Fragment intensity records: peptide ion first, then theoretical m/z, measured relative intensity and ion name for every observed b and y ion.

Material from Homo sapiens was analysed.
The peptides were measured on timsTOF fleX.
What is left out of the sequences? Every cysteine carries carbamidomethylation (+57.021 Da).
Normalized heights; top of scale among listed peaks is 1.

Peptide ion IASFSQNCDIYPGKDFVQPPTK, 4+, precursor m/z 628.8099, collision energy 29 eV
(442.266) 0.94 <y4>
(506.261) 0.85 <b5>
(558.806) 0.70 <y10++>
(570.325) 0.74 <y5>
(607.332) 1.00 <y11++>
(634.320) 0.51 <b6>
(669.393) 0.51 <y6>
(688.864) 0.83 <y12++>
(745.406) 0.71 <y13++>
(748.362) 0.73 <b7>
(802.920) 0.99 <y14++>
(816.461) 0.54 <y7>
(882.935) 0.80 <y15++>
(922.420) 0.28 <b16++>
(931.488) 0.55 <y8>
(939.956) 0.88 <y16++>
(1003.986) 0.38 <y17++>
(1023.420) 0.62 <b9>
(1059.583) 0.11 <y9>
(1136.504) 0.69 <b10>
(1213.658) 0.55 <y11>
(1299.567) 0.54 <b11>
(1376.721) 0.51 <y12>
(1489.805) 0.12 <y13>

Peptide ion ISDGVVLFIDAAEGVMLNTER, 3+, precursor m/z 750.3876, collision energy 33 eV
(316.150) 0.05 <b3>
(382.192) 0.48 <y6++>
(405.209) 0.44 <y3>
(431.726) 0.39 <y7++>
(472.240) 0.34 <b5>
(519.252) 0.42 <y4>
(524.758) 0.22 <y9++>
(560.277) 0.43 <y10++>
(571.309) 0.52 <b6>
(595.795) 0.34 <y11++>
(632.336) 0.51 <y5>
(684.393) 0.32 <b7>
(709.851) 0.37 <y13++>
(763.377) 1.00 <y6>
(783.385) 0.40 <y14++>
(831.461) 0.20 <b8>
(862.445) 0.21 <y7>
(889.461) 0.43 <y16++>
(919.467) 0.29 <y8>
(938.995) 0.47 <y17++>
(944.545) 0.22 <b9>
(1048.509) 0.30 <y9>
(1059.572) 0.27 <b10>
(1119.546) 0.24 <y10>
(1130.609) 0.34 <b11>
(1201.646) 0.17 <b12>
(1305.610) 0.19 <y12>
(1387.710) 0.11 <b14>

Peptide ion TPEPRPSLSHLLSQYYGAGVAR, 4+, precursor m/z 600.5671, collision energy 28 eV
(347.188) 0.66 <y7++>
(402.246) 0.27 <y4>
(473.283) 0.51 <y5>
(530.305) 0.49 <y6>
(664.870) 0.70 <b12++>
(693.368) 1.00 <y7>
(708.386) 0.69 <b13++>
(772.415) 0.86 <b14++>
(817.936) 0.71 <y15++>
(853.947) 0.88 <b15++>
(856.431) 0.40 <y8>
(963.989) 0.86 <b17++>
(965.505) 0.07 <b9>
(1071.522) 0.55 <y10>
(1102.564) 0.62 <b10>

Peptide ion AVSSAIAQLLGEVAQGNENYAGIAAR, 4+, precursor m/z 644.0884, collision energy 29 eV
(317.193) 0.62 <y3>
(345.177) 0.71 <b4>
(487.299) 0.97 <y5>
(529.298) 0.29 <b6>
(558.336) 0.90 <y6>
(667.826) 0.50 <y13++>
(721.399) 0.65 <y7>
(728.394) 0.79 <b8>
(810.392) 0.89 <y16++>
(835.442) 0.69 <y8>
(841.478) 0.54 <b9>
(964.485) 0.27 <y9>
(1011.583) 1.00 <b11>
(1023.024) 0.93 <y20++>
(1078.528) 0.23 <y10>
(1135.549) 0.69 <y11>
(1140.626) 0.54 <b12>

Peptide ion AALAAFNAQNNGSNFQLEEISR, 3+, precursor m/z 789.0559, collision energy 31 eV
(256.166) 0.56 <b3>
(327.203) 0.45 <b4>
(373.706) 0.41 <y6++>
(375.235) 0.31 <y3>
(398.240) 0.53 <b5>
(504.278) 0.29 <y4>
(545.308) 0.47 <b6>
(568.291) 0.46 <y9++>
(611.807) 0.53 <y10++>
(633.320) 0.59 <y5>
(659.351) 0.23 <b7>
(730.388) 0.30 <b8>
(746.404) 1.00 <y6>
(858.447) 0.24 <b9>
(874.463) 0.27 <y7>
(972.490) 0.23 <b10>
(1021.531) 0.36 <y8>
(1135.574) 0.12 <y9>
(1222.606) 0.30 <y10>

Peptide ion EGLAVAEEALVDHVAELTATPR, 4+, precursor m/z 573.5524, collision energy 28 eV
(273.156) 0.72 <y5++>
(300.155) 0.69 <b3>
(371.193) 0.42 <b4>
(373.219) 0.22 <y3>
(444.257) 0.65 <y4>
(470.261) 0.29 <b5>
(541.298) 0.15 <b6>
(545.304) 0.98 <y5>
(654.849) 0.61 <y12++>
(658.388) 0.32 <y6>
(667.833) 0.57 <b13++>
(670.341) 0.57 <b7>
(711.391) 1.00 <y13++>
(746.910) 0.56 <y14++>
(787.431) 0.29 <y7>
(799.383) 0.16 <b8>
(811.431) 0.44 <y15++>
(817.407) 0.43 <b16++>
(858.468) 0.41 <y8>
(870.420) 0.30 <b9>
(875.952) 0.25 <y16++>
(983.504) 0.45 <b10>
(1094.595) 0.22 <y10>
(1334.659) 0.18 <b13>

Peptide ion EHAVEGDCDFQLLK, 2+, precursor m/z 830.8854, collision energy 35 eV
(260.197) 0.53 <y2>
(267.109) 0.22 <b2>
(338.146) 0.38 <b3>
(373.281) 0.09 <y3>
(437.214) 0.59 <b4>
(501.340) 0.50 <y4>
(566.257) 1.00 <b5>
(623.278) 0.45 <b6>
(648.408) 0.44 <y5>
(738.305) 0.26 <b7>
(763.435) 0.12 <y6>
(898.336) 0.13 <b8>
(923.466) 0.63 <y7>
(1013.363) 0.23 <b9>
(1038.492) 0.34 <y8>
(1095.514) 0.46 <y9>
(1160.431) 0.09 <b10>
(1224.557) 0.55 <y10>
(1288.490) 0.42 <b11>
(1323.625) 0.21 <y11>
(1394.662) 0.42 <y12>
(1401.574) 0.31 <b12>
(1514.658) 0.13 <b13>

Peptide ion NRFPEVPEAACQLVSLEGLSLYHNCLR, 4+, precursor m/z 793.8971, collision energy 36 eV
(322.661) 0.23 <b5++>
(418.220) 0.25 <b3>
(420.722) 0.30 <b7++>
(485.243) 0.27 <b8++>
(520.762) 0.44 <b9++>
(556.280) 0.42 <b10++>
(562.277) 0.19 <y4>
(636.296) 0.37 <b11++>
(644.315) 0.30 <b5>
(681.335) 0.23 <y11++>
(699.336) 0.23 <y5>
(700.325) 0.29 <b12++>
(737.877) 0.22 <y12++>
(743.383) 1.00 <b6>
(756.867) 0.69 <b13++>
(781.393) 0.48 <y13++>
(806.401) 0.25 <b14++>
(830.927) 0.44 <y14++>
(849.917) 0.26 <b15++>
(862.399) 0.10 <y6>
(887.469) 0.36 <y15++>
(906.459) 0.37 <b16++>
(951.499) 0.25 <y16++>
(969.479) 0.16 <b8>
(975.483) 0.25 <y7>
(1031.514) 0.38 <y17++>
(1040.516) 0.12 <b9>
(1062.515) 0.19 <y8>
(1067.033) 0.28 <y18++>
(1102.551) 0.13 <y19++>
(1111.553) 0.20 <b10>
(1175.599) 0.10 <y9>
(1215.599) 0.13 <y21++>
(1271.584) 0.19 <b11>
(1361.663) 0.42 <y11>

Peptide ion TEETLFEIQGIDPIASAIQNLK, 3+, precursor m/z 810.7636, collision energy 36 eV
(461.188) 0.19 <b4>
(527.816) 0.80 <y10++>
(574.272) 0.63 <b5>
(585.330) 1.00 <y11++>
(615.382) 0.49 <y5>
(721.340) 0.47 <b6>
(734.412) 0.76 <y14++>
(773.452) 0.72 <y7>
(844.489) 0.68 <y8>
(850.383) 0.12 <b7>
(957.573) 0.19 <y9>
(963.467) 0.50 <b8>
(1054.625) 0.62 <y10>
(1091.526) 0.46 <b9>
(1148.547) 0.58 <b10>
(1169.652) 0.59 <y11>
(1339.758) 0.29 <y13>
(1376.658) 0.19 <b12>